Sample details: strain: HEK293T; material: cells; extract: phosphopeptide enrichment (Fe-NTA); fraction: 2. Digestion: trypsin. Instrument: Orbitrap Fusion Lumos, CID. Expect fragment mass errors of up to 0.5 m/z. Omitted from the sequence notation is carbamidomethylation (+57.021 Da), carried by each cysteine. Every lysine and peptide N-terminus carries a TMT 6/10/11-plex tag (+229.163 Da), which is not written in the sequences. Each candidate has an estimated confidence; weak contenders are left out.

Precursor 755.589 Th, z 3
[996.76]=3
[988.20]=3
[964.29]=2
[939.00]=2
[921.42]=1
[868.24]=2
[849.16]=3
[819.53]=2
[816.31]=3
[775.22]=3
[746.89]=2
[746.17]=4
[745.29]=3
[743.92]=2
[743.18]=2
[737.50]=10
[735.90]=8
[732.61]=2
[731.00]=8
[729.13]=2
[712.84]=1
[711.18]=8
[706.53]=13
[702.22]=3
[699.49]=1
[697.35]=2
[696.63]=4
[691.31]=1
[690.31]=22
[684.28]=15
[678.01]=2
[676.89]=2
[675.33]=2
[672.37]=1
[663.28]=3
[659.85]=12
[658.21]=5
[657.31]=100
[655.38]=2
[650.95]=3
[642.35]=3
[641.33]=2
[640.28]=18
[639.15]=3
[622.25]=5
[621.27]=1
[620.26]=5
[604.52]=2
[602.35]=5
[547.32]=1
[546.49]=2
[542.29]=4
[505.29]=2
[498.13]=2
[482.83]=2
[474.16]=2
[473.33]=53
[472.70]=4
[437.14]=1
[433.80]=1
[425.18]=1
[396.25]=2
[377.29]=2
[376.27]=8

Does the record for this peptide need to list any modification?
Yes, as follows: phosphorylation on S6 and phosphorylation on S11.

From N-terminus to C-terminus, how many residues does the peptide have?
Length: 15 residues.

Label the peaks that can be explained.
y7 at 964.29; b4 at 775.22; y5-H3PO4 at 620.26; y6-H3PO4²⁺ at 376.27; b8-H3PO4²⁺ at 602.35; b9-H3PO4²⁺ at 659.85; y5-H3PO4 M+1 at 621.27

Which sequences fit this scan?
DWEDDS[Phospho]DEDMS[Phospho]NFDR, 99%

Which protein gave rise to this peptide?
Prostaglandin E synthase 3 (PTGES3, Q15185), residues 108 to 122.

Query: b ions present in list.
b4.

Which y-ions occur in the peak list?
y7.